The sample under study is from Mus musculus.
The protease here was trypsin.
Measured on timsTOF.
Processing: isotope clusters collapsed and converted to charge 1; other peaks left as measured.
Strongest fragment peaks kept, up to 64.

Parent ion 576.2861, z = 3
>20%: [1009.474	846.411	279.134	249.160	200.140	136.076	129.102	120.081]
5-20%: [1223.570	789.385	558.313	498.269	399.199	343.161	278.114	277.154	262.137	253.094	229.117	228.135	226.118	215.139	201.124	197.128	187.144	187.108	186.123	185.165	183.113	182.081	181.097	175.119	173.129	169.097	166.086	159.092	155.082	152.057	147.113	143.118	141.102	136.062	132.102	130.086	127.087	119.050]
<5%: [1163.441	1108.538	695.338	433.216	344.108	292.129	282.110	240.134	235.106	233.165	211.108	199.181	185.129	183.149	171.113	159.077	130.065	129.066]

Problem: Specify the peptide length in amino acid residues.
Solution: 14 amino acid residues.

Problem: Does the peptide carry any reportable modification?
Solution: None to report.

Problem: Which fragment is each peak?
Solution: 129.102 y1-H2O | 130.086 y1-NH3 | 136.076 Imm-Y | 147.113 y1 | 249.160 a2 | 262.137 y2 | 277.154 b2 | 343.161 NLD internal | 399.199 y3 | 498.269 y4 | 789.385 y6 | 846.411 y7 | 1009.474 y8 | 1108.538 y9 | 1223.570 y10

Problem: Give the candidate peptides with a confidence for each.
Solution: LYNLDVYGYQVHDK
Posterior probability: 99%